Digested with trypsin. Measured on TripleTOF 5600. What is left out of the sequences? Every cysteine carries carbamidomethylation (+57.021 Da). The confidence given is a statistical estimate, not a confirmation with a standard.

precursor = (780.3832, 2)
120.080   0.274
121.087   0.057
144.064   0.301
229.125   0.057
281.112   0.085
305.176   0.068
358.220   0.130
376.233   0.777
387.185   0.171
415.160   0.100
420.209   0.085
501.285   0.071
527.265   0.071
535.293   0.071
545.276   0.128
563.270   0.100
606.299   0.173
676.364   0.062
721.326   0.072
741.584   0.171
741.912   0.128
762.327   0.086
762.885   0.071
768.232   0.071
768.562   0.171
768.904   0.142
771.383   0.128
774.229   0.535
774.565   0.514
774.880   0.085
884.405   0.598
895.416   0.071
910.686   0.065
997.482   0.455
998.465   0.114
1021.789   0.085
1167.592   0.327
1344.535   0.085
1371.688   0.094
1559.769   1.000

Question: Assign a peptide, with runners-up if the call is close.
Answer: STGFGLIYDSVDSAK
Confidence: 0.99

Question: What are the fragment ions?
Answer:
- y8, 884.405
- y9, 997.482
- y11, 1167.592
- immonium F, 120.080
- y6, 606.299
- b6-H2O, 545.276
- p-H2O++, 771.383
- y13, 1371.688
- y4, 420.209
- y7, 721.326
- y3, 305.176
- b7, 676.364

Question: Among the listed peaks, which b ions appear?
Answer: b7.

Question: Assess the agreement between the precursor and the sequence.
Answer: m/z (calc) = 780.3830; error = +0.2 ppm.